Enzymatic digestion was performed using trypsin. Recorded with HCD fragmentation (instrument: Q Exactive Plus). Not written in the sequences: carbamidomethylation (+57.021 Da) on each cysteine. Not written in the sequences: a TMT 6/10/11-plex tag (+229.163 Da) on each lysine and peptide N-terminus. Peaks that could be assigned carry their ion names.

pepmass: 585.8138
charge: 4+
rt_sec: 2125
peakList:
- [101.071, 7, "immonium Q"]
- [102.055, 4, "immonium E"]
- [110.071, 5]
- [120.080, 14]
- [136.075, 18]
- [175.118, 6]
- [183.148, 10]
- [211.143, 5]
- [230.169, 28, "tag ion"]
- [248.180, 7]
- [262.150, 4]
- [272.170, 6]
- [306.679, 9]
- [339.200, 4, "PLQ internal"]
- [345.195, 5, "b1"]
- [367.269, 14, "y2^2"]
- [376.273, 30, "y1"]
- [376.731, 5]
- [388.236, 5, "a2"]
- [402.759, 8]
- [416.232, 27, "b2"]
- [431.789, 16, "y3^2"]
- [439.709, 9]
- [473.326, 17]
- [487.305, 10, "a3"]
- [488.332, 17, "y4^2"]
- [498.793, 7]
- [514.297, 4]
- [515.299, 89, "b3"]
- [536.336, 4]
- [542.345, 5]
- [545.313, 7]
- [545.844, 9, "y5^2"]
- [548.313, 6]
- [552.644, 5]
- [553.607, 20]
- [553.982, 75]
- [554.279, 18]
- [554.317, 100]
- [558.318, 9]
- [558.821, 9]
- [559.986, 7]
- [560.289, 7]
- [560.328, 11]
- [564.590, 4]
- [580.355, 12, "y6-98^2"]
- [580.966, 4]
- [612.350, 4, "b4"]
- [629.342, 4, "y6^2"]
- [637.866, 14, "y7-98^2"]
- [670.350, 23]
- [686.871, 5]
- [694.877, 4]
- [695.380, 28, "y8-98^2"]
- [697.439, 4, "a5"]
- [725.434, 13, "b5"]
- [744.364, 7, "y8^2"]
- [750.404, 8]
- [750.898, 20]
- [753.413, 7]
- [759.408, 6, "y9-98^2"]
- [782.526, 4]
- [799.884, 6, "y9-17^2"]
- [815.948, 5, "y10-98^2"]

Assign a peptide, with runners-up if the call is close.
DAVPLQDDS(ph)DLEKK (confidence 99%)

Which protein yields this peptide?
Dynein, cytoplasmic 1, intermediate chain 2a (dync1i2a, E7F6H7), residues 42 to 55.